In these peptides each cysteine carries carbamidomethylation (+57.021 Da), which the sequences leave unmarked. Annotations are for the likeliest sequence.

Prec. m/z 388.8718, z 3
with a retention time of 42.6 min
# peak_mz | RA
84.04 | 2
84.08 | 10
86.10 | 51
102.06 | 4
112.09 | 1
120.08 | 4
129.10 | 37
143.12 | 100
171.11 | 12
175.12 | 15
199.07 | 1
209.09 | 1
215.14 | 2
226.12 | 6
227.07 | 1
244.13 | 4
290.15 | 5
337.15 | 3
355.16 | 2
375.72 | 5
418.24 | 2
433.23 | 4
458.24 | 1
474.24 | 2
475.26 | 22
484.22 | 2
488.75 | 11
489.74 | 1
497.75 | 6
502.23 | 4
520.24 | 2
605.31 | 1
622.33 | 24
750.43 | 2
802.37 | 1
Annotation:
175.12 → y1+
290.15 → y2+
418.24 → y3+
475.26 → y4+
622.33 → y5+
750.43 → y6+
375.72 → y6++
433.23 → y7++
497.75 → y8++
171.11 → b2+
458.24 → y4-NH3+
605.31 → y5-NH3+
488.75 → y8-H2O++
143.12 → a2+
244.13 → DK internal
520.24 → EDKF internal
84.04 → imm(E-H2O)
84.08 → imm(K-NH3)
86.10 → imm(L/I)
102.06 → imm(E)
112.09 → imm(R-NH3)
120.08 → imm(F)
Ranking:
  GLEDKFGKDR (99%)
PTMs: none
Chemical formula: C50H81N15O17
Theoretical neutral mass: 1163.5935 Da
Matched intensity: 82%
Cleavages seen: 8 of 9
Protein match: Pyruvate dehydrogenase E1 component subunit beta (LtaPh_2518000, A0A640KP99)
Order not shown by the fragments: G1-L2

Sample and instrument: Species in the dataset: Leishmania tarentolae and Trypanosoma cruzi cruzi. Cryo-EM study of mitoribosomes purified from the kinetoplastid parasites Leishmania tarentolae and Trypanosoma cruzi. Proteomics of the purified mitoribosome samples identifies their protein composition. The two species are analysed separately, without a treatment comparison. The enzyme used for digestion was trypsin. The mass spectrometer used for acquisition was Q Exactive.